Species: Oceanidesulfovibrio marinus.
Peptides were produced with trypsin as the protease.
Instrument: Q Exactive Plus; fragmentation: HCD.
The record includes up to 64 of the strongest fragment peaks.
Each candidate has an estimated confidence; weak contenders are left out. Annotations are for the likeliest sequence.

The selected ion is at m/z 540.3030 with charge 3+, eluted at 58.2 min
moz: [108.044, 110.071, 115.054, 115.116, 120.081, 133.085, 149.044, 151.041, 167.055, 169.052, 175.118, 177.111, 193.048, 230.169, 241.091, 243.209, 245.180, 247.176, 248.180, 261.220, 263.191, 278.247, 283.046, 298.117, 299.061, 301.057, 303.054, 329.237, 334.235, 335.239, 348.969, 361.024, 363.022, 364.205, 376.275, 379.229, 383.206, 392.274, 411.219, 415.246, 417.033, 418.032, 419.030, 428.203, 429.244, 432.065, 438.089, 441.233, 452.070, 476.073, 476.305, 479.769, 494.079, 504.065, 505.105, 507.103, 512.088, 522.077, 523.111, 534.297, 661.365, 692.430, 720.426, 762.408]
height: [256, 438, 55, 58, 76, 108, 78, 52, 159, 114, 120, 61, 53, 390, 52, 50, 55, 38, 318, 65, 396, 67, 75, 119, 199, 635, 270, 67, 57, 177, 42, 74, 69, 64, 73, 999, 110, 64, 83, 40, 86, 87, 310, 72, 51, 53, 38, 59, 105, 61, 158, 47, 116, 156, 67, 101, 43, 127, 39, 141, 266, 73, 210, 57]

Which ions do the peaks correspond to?
immonium H 110.071, intact tag 230.169, y5 661.365, b4 720.426, b2 476.305, precursor-H2O^3+ 534.297, y1 175.118, immonium F 120.081, a4 692.430, b1 329.237, y7-H2O^2+ 441.233, y6 762.408, b5^2+ 429.244, b6^2+ 479.769

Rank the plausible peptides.
[TMT6plex]-VFPFHTPFIER
Reliability: 0.99